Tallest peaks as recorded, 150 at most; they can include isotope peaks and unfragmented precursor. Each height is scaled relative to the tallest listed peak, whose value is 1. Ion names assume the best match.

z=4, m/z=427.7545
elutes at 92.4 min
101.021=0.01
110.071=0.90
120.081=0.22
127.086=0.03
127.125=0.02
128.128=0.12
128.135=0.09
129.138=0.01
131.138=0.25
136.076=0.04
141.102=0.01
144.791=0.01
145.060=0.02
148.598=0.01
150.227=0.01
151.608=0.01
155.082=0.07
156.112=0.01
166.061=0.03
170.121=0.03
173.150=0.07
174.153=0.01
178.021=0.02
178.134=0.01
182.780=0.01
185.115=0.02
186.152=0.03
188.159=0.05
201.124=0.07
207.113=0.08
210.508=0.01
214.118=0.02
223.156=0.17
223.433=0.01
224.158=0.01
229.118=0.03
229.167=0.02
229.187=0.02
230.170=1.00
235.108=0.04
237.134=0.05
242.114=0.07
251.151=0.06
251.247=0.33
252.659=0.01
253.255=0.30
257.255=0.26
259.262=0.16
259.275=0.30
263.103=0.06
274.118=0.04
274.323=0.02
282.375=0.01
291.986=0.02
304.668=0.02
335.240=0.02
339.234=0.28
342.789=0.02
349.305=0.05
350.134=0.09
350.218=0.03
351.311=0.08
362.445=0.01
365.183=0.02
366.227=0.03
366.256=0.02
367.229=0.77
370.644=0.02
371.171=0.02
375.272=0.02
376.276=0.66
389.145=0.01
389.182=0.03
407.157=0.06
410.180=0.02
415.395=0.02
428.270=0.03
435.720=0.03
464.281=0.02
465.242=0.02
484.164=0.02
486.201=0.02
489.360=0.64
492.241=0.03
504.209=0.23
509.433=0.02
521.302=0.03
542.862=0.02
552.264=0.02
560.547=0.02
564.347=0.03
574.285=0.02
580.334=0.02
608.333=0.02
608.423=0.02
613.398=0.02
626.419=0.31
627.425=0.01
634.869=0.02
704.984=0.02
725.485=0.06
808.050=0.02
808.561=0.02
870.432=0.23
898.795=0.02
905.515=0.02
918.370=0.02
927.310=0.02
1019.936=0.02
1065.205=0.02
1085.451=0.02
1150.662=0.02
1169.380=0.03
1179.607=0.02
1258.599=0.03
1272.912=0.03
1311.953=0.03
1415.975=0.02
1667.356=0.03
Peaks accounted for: 110.071 is imm H | 120.081 is imm F | 127.086 is int PG-CO | 127.125 is tag reporter | 128.128 is tag reporter | 128.135 is tag reporter | 129.138 is tag reporter | 131.138 is tag reporter | 145.060 is int GS | 155.082 is int PG | 201.124 is int DI-CO | 207.113 is int SF-CO | 223.156 is int HI-CO | 224.158 is int HI-CO 13C | 229.118 is int DI | 230.170 is tag ion | 235.108 is int SF | 237.134 is int VH | 242.114 is int PGS | 251.151 is int HI | 263.103 is int FD | 304.668 is b4^2 | 339.234 is a1 | 350.134 is int SFD | 350.218 is int IVH | 367.229 is b1 | 376.276 is y1 | 389.182 is int PGSF | 407.157 is int GSFD | 435.720 is b6^2 | 464.281 is b2 | 465.242 is int DIVH | 489.360 is y2 | 504.209 is int PGSFD | 521.302 is b3 | 608.333 is b4 | 626.419 is y3 | 627.425 is y3 13C | 725.485 is y4 | 870.432 is b6
Suggested sequence: (tmt)-HPGSFDIVHIK(tmt)
How sure: 0.99
Close rivals: n/a
Elemental formula: C74[13C]8H128N18[15N]2O19
Cleavages seen: 9 of 10
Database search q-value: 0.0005
From protein: 40S ribosomal protein S4 (MGAL_10B081526, A0A8B6FLH7)
Location: 218-228
Protein's organism: Mytilus galloprovincialis
Order not shown by the fragments: F5-D6

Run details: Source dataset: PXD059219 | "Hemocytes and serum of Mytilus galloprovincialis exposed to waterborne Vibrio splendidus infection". Taxonomy: Mytilus galloprovincialis. Conditions of this sample: run type: fraction series; material: hemocytes; tmt mix: 5 control and 5 Vibrio splendidus infected pools; fraction: high pH fraction 6. enzyme=trypsin. Analysis was carried out on LTQ Orbitrap Elite.